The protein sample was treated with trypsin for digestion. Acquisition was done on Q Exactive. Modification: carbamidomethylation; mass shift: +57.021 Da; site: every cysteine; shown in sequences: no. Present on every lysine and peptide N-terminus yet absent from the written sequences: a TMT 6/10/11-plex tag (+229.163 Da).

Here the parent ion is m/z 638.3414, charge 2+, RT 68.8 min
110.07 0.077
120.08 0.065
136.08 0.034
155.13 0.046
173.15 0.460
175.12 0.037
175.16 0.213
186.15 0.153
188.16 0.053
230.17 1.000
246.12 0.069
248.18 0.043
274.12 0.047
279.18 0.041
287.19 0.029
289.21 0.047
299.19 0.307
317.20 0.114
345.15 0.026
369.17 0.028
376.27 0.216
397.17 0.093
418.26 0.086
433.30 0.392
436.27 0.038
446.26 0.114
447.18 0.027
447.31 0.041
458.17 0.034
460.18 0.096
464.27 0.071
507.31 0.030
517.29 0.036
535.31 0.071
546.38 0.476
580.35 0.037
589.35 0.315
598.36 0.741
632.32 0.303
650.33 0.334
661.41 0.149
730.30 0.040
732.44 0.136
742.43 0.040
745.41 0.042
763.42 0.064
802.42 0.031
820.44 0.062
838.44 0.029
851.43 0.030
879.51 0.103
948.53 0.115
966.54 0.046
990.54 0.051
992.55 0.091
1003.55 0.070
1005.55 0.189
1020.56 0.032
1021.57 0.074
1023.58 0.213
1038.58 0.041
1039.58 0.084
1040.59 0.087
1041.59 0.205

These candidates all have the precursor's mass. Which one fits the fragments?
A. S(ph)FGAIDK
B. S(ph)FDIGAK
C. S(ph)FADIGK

Option C, S(ph)FADIGK.

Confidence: 0.99
Ions assigned:
230.17,whole tag
546.38,y3
433.30,y2
589.35,prec-H3PO4++
632.32,b4-H3PO4
376.27,y1
661.41,y4
732.44,y5
446.26,b2-H3PO4
879.51,y6
397.17,b1
120.08,Imm-F
745.41,b5-H3PO4
730.30,b4
517.29,b3-H3PO4
802.42,b6-H3PO4
369.17,a1